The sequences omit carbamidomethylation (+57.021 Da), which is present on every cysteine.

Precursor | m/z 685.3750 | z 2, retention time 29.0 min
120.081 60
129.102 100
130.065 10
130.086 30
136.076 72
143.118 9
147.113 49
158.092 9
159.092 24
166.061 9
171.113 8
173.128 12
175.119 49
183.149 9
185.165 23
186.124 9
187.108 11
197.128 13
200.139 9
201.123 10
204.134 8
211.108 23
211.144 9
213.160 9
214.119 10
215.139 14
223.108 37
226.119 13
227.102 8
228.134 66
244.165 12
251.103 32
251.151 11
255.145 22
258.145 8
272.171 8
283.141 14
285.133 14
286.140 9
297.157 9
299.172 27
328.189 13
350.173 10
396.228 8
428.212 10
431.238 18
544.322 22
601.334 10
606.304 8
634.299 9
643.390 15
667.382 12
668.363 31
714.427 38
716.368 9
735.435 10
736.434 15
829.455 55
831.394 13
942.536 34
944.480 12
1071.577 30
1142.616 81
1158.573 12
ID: VQAEIDAVIGQAR (99%)
Modifications: none; Molecular formula: C58H100N18O20; Calculated monoisotopic mass: 1368.7361 Da; Precursor mass error: -0.5 ppm; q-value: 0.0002
What each peak is: 175.119 (y1) | 431.238 (y4) | 544.322 (y5) | 643.390 (y6) | 714.427 (y7) | 829.455 (y8) | 942.536 (y9) | 1071.577 (y10) | 1142.616 (y11) | 228.134 (b2) | 299.172 (b3) | 428.212 (b4) | 158.092 (y1-NH3) | 211.108 (b2-NH3) | 200.139 (a2) | 286.140 (int(DAV))

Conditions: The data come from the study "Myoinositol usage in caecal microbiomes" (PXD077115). The sample analysed here came from Gallus gallus. Sample details: material: enrichment culture cell pellet from caecal digesta; treatment: 13C-labelled myo-inositol, 1 mM; dose: 1 mM; time: 8 hour incubation; medium: anaerobic minimal medium, 39 °C. Protease used: trypsin. Acquisition details: instrument Q Exactive HF, fragmentation HCD.